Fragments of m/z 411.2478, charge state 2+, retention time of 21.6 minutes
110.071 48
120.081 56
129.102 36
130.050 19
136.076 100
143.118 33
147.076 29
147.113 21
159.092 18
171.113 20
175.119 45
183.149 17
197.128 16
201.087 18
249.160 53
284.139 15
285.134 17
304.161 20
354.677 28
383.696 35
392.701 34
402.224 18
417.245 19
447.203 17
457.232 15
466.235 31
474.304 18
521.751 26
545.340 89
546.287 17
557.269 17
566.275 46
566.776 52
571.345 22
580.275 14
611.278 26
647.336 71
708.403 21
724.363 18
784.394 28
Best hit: LYAVVTR
Match confidence: fair, 80%
Also possible: anything else [speculative, 20%]
Assigned peaks: 175.119 (y1), 474.304 (y4), 545.340 (y5), 708.403 (y6), 249.160 (a2), 136.076 (Imm-Y)
Likely interfering peptide: VAEFHTELER [z=3] - 171.113 (b2), 304.161 (y2), 417.245 (y3), 546.287 (y4), 647.336 (y5), 784.394 (y6)

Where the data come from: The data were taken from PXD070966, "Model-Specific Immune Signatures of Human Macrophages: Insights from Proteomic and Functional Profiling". The biological source of the sample is Homo sapiens. Sample conditions: material: PBMC-derived macrophages; treatment: IFN-gamma; dose: 10 ng/mL; time: 48 h; medium: RPMI-1640 with 5% human serum and M-CSF. The digestion used trypsin. Spectra were acquired by HCD fragmentation; the instrument was Orbitrap Exploris 480.